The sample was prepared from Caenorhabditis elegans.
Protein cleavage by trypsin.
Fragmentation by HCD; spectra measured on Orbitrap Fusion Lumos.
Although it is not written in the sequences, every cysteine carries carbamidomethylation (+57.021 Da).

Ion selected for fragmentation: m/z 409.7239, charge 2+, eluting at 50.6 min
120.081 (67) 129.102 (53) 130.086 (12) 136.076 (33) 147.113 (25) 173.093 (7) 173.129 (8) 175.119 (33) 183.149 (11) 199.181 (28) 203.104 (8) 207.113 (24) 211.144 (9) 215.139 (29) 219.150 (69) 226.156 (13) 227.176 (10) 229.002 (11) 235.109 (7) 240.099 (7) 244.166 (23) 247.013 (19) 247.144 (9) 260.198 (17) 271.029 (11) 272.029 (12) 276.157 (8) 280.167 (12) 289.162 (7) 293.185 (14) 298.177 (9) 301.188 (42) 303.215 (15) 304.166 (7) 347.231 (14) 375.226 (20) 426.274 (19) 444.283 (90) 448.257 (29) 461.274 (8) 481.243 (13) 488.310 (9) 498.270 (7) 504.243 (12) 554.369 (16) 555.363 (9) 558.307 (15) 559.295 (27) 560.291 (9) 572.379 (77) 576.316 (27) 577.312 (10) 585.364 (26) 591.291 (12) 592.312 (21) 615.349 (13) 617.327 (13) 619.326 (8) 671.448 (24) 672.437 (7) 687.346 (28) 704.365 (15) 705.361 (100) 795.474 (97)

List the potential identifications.
IEQFGPK - 99%

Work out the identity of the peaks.
120.08	Imm-F
129.10	y1-H2O
130.09	y1-NH3
147.11	y1
215.14	a2
226.16	y2-H2O
244.17	y2
301.19	y3
448.26	y4
559.30	y5-NH3
576.32	y5
687.35	y6-H2O
705.36	y6